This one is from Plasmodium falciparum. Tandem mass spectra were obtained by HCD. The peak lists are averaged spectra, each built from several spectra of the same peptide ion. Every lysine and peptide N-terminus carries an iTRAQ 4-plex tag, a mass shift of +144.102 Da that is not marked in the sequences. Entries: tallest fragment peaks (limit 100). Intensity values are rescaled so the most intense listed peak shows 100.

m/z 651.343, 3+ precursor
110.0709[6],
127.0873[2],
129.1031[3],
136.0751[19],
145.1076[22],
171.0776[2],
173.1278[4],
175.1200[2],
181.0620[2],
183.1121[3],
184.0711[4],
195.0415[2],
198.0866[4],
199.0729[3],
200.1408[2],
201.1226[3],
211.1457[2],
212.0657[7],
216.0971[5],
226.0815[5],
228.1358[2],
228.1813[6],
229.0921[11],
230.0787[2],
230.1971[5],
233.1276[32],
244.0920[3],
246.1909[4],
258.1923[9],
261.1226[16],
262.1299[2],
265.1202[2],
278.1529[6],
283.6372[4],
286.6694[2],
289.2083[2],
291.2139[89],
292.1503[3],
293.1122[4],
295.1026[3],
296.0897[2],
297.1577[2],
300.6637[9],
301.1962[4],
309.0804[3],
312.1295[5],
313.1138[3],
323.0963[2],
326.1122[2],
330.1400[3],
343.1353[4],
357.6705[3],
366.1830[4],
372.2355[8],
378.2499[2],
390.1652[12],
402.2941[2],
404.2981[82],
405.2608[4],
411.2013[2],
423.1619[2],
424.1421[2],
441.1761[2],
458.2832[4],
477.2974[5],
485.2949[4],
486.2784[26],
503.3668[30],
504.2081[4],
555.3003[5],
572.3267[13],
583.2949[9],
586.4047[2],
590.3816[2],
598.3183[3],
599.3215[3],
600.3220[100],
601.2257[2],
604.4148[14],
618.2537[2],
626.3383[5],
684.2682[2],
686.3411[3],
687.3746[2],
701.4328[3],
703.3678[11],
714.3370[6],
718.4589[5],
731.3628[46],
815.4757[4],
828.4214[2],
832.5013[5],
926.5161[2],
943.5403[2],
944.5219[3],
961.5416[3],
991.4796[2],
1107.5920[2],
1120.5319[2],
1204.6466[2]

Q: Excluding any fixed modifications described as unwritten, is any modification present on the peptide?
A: Negative.

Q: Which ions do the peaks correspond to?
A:
291.2139	y1 +K
404.2981	y2 +L
503.3668	y3 +V
604.4148	y4 +T
718.4589	y5 +N
832.5013	y6 +N
961.5416	y7 +E
258.1923	b1 +I
372.2355	b2 +N
486.2784	b3 +N
600.3220	b4 +N
731.3628	b5 +M
828.4214	b6 +P
991.4796	b7 +Y
1120.5319	b8 +E
586.4047	y4-H2O
701.4328	y5-NH3
815.4757	y6-NH3
943.5403	y7-H2O
944.5219	y7-NH3
583.2949	b4-NH3
714.3370	b5-NH3
230.1971	a1
458.2832	a3
572.3267	a4
703.3678	a5
173.1278	internal-TV-CO
183.1121	internal-TV-H2O
198.0866	internal-NT-H2O
201.1226	internal-TV
216.0971	internal-NT
226.0815	internal-EN-H2O
229.0921	internal-NN
233.1276	internal-PY-CO
244.0920	internal-EN
261.1226	internal-PY
265.1202	internal-YE-CO
293.1122	internal-YE
312.1295	internal-NNT-H2O
330.1400	internal-NNT
343.1353	internal-NNN
390.1652	internal-PYE
504.2081	internal-PYEN
618.2537	internal-PYENN
136.0751	immonium Y
145.1076	tag ion
262.1299	internal-PY isotope

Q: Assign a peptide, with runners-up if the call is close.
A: INNNMPYENNTVLK
Probability correct: 0.99